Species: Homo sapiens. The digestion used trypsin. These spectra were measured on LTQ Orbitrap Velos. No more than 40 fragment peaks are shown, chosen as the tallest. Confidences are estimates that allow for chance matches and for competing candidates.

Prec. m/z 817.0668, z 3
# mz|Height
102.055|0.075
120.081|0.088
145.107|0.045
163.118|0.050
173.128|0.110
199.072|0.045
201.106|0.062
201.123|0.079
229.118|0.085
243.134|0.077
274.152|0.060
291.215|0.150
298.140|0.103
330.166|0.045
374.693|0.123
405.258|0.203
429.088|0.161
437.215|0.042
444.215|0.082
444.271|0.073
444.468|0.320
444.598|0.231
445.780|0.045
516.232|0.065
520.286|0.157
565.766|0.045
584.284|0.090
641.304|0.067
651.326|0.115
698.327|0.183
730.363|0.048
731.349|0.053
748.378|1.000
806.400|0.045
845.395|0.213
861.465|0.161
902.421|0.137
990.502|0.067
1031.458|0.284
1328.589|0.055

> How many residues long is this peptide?
19 residues.

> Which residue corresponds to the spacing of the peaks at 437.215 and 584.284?
Spacing 147.069 -> phenylalanine (F), residue mass 147.068.

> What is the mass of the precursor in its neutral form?
Neutral mass: 2448.179 Da; formula: (m/z − 1.00728) × 3.

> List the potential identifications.
1) (+144.10)-EYFGGFGEVESIELPMDNK(+144.10) (confidence 99%)

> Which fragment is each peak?
102.06: imm(E); 120.08: imm(F); 173.13: SI-CO internal; 201.12: SI internal; 229.12: EV internal; 243.13: IE internal; 274.15: b1; 291.22: y1; 330.17: ESI internal; 374.69: y5++; 405.26: y2; 437.22: b2; 520.29: y3; 584.28: b3; 641.30: b4; 651.33: y4; 698.33: b5; 730.36: y5-H2O; 731.35: y5-NH3; 748.38: y5; 845.40: b6; 861.47: y6; 902.42: b7; 990.50: y7; 1031.46: b8; 1328.59: b11-H2O

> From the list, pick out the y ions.
y1, y2, y3, y4, y5, y6 and y7.

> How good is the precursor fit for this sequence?
Computed m/z 817.0660, giving +0.9 ppm error.